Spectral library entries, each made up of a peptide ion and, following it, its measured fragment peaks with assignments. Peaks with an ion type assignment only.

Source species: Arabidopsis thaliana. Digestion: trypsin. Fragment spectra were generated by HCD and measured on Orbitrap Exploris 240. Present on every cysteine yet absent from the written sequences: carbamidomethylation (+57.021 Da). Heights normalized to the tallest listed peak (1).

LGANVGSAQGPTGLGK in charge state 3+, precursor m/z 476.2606
954.496=0.086 y11-H2O
757.420=0.040 y8
740.397=0.113 y8-NH3
652.341=0.078 b8-H2O
629.363=0.385 y7
572.343=0.173 y6
458.246=0.035 y10^2+
455.260=0.041 b5
374.241=0.104 y4
370.209=0.064 y8-H2O^2+
356.193=0.029 b4
342.178=0.051 internal GANV
317.219=0.030 y3
286.675=0.132 y6^2+
243.110=0.109 internal GAN
242.150=0.030 b3
214.119=0.025 internal NV
204.135=0.169 y2
186.124=0.102 y2-H2O
186.088=0.066 internal AN
171.113=0.191 b2
155.082=0.040 internal GP
147.113=1.000 y1
143.118=0.070 a2
130.087=0.313 y1-NH3
129.103=0.821 y1-H2O
129.066=0.052 internal GA
127.087=0.054 internal GP-CO
Chance of being right: 0.99

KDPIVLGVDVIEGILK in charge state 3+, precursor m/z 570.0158
937.541=0.382 b9
886.527=0.413 y8
854.515=0.518 precursor^2+
723.439=0.405 b7
672.431=0.456 y6
559.345=0.470 y5
553.340=0.607 b5
454.268=0.155 b4
430.303=0.239 y4
310.212=0.349 internal PIV
300.158=0.168 internal IEG
260.198=0.281 y2
244.130=0.152 b2
147.113=0.419 y1
130.087=0.295 y1-NH3
129.103=1.000 y1-H2O
Chance of being right: 0.99